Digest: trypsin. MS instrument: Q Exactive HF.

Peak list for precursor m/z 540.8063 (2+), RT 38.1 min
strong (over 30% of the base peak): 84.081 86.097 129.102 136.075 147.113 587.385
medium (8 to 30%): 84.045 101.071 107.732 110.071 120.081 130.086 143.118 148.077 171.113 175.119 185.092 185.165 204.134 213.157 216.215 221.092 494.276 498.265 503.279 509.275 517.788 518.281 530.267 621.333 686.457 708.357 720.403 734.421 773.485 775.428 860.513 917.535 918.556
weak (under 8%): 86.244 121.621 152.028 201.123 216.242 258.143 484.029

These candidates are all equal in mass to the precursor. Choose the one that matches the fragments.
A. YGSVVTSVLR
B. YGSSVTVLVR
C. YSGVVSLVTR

B
The counts of b and y ions that match are 5 for A, 7 for B and 3 for C.

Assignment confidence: 99%
What each peak is: imm L/I = 86.10 | imm Y = 136.08 | y1 = 175.12 | b2 = 221.09 | y5 = 587.39 | y6 = 686.46 | y7 = 773.49 | y8 = 860.51 | y9 = 917.54